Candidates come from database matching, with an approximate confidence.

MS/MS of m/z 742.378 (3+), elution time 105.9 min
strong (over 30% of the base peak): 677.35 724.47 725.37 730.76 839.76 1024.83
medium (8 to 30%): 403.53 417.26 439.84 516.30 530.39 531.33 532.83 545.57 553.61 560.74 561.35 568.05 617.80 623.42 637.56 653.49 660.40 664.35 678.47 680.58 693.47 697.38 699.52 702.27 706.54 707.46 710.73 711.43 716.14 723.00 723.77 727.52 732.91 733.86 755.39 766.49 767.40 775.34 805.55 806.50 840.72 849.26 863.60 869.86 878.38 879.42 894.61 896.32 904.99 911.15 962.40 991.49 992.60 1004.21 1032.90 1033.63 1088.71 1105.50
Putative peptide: no confident match
Observed mass: 2224.112 Da

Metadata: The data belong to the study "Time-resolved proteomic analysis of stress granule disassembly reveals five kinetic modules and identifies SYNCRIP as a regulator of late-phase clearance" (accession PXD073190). The sample under study is from Homo sapiens. The sample: strain: HEK293T; material: stress granule cores (cells); genotype: Halo-FLAG-G3BP1 expression; treatment: sodium arsenite stress then recovery, VL1 UV crosslinking; dose: 300 µM arsenite, 30 min; extract: anti-FLAG immunoprecipitation of G3BP1-proximal proteins. Protein digestion was performed with trypsin. Spectra were recorded on LTQ Orbitrap using CID fragmentation. Low-resolution MS/MS; allow 0.5 m/z on fragment masses.